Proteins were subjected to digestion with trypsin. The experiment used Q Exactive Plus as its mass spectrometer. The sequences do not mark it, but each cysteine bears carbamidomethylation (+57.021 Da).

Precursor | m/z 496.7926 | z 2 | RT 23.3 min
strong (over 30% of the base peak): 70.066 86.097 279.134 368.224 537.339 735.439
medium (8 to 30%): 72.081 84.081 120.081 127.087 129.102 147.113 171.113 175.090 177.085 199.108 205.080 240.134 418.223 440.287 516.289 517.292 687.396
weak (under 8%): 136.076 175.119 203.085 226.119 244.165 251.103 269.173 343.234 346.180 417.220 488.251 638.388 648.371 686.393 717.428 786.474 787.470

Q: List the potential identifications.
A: GSLPTPPPVK [confident]

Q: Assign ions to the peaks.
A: 86.097 is immonium L/I; 537.339 is y5; 70.066 is immonium P; 368.224 is y7^2+; 735.439 is y7; 199.108 is int(PT); 240.134 is b3-18; 72.081 is immonium V; 171.113 is int(PT-28); 440.287 is y4; 84.081 is immonium K-17; 147.113 is y1; 129.102 is y1-18; 269.173 is y5^2+; 638.388 is y6; 717.428 is y7-18; 343.234 is y3

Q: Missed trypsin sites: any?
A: None.

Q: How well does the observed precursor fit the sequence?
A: The calculated m/z comes out at 496.7924, for an error of +0.4 ppm.